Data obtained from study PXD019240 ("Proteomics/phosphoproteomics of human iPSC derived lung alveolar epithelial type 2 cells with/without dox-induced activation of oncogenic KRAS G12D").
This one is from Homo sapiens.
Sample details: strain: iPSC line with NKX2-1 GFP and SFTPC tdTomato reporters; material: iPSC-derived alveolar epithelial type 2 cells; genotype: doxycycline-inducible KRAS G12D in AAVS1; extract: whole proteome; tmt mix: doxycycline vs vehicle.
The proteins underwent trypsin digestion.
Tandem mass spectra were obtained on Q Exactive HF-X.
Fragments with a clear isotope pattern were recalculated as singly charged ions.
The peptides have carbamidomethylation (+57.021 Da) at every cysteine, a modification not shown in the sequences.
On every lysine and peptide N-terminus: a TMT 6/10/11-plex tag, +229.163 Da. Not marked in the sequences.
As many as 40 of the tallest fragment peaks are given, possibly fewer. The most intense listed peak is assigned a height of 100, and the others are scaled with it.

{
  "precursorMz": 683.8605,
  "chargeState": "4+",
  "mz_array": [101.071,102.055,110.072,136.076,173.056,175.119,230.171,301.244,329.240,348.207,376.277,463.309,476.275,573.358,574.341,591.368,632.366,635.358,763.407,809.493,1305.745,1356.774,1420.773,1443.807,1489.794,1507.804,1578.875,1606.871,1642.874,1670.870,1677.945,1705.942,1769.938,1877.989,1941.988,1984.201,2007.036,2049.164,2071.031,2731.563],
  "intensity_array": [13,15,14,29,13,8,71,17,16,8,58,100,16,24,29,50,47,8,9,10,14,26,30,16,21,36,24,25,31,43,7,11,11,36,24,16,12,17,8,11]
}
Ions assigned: 376.277 y1, 463.309 y2, 591.368 y3, 329.240 b1, 476.275 b2, 632.366 b4, 763.407 b5, 1305.745 b8, 1420.773 b9, 1507.804 b10, 1670.870 b11, 1769.938 b12, 1941.988 b14, 2071.031 b15, 573.358 y3-H2O, 574.341 y3-NH3, 1356.774 b9-CH4SO, 1443.807 b10-CH4SO, 1489.794 b10-H2O, 1606.871 b11-CH4SO, 1705.942 b12-CH4SO, 1877.989 b14-CH4SO, 2007.036 b15-CH4SO, 301.244 a1, 1642.874 a11, 173.056 int. GD, 101.071 imm Q, 102.055 imm E, 136.076 imm Y, 230.171 intact tag
Matches: {"VM(ox)VGMGQKDSYVGDEAQSK": "very high"}
Modifications: oxidation on M2
Precursor mass error: -0.0 ppm
Matched intensity: 87%
Observed mass: 2731.413 Da